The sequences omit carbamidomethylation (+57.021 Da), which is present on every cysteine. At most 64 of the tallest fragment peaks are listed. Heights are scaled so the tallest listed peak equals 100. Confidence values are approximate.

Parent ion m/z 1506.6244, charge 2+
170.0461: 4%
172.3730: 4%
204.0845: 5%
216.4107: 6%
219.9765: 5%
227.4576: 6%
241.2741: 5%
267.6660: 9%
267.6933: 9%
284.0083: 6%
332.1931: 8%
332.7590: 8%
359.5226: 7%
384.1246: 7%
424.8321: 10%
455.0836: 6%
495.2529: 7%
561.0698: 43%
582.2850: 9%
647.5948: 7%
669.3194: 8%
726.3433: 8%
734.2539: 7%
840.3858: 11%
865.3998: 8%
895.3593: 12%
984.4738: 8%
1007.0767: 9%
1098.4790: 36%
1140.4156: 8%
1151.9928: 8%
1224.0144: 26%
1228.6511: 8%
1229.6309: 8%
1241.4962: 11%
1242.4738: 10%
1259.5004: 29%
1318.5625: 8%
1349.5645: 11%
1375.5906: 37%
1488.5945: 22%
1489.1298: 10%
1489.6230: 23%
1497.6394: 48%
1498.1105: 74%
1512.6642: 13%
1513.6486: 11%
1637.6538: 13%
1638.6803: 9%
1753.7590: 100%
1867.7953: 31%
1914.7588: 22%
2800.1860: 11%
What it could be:
  SGGNSYGSGGASYNPGSHGGYGGGSGGGSSYQGK, probable
Elemental formula: C123H174N40O50
Calculated mass: 3011.2302 Da
Explained intensity: 65%
Protein: Interleukin enhancer-binding factor 3 (ILF3, Q12906)
Protein positions: 816-849
Measured neutral mass: 3011.234 Da
Residues the ladder does not order: S1-Y6, G7-S8, G9-A11, S12-Y13, P15-S17, G20-Y21, G22-S25, Q32-K34
Assignments: 332.19 is y3, 495.25 is y4, 582.29 is y5, 669.32 is y6, 726.34 is y7, 840.39 is y9, 1098.48 is y13, 1318.56 is y15, 1375.59 is y16, 1512.66 is y17, 1753.76 is y20, 1867.80 is y21, 1151.99 is y26^2, 1224.01 is y28^2, 895.36 is b11, 1259.50 is b14, 1637.65 is b18, 1914.76 is b21, 1638.68 is y19-H2O, 1241.50 is b14-H2O, 1242.47 is b14-NH3, 1497.64 is precursor-H2O^2, 1498.11 is precursor-NH3^2

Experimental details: Source organism: Homo sapiens. Conditions of this sample: strain: NB4; material: cells; medium: RPMI-1640; method: label-free nanoLC-MS/MS, Q Exactive, Top10 HCD. Enzyme used for proteolysis: trypsin. Tandem mass spectra were obtained by HCD.